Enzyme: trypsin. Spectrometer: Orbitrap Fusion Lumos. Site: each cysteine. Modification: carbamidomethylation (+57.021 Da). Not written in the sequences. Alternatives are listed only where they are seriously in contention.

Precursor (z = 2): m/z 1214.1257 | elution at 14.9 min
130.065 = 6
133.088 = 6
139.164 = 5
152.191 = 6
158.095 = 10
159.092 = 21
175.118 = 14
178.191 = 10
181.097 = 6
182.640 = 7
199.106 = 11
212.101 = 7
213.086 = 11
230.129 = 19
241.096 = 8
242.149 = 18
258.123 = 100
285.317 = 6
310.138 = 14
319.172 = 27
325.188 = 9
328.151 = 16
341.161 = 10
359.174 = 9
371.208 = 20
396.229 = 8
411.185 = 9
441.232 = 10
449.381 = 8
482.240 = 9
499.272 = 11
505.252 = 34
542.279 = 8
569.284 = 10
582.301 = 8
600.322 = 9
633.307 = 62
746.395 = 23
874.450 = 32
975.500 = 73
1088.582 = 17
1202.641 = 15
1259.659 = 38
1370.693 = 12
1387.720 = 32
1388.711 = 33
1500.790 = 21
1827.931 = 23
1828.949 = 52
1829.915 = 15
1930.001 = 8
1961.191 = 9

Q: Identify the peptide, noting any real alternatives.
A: WALQTPTELQGNITQIQWGSR
Match confidence: confident

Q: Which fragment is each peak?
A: 175.12 = y1 | 319.17 = y3 | 505.25 = y4 | 633.31 = y5 | 746.40 = y6 | 874.45 = y7 | 975.50 = y8 | 1088.58 = y9 | 1202.64 = y10 | 1259.66 = y11 | 1387.72 = y12 | 1500.79 = y13 | 1827.93 = y16 | 258.12 = b2 | 371.21 = b3 | 499.27 = b4 | 600.32 = b5 | 158.10 = y1-17 | 1370.69 = y12-17 | 482.24 = b4-17 | 582.30 = b5-18 | 230.13 = a2 | 181.10 = int. TP-18 | 199.11 = int. TP | 242.15 = int. LQ | 310.14 = int. PTE-18 | 328.15 = int. PTE | 441.23 = int. PTEL | 159.09 = W immonium

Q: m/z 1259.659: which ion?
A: At m/z 1259.659 the ion is y11, which denotes the last 11 residues (GNITQIQWGSR), charge 1+.

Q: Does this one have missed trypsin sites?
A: The peptide contains none.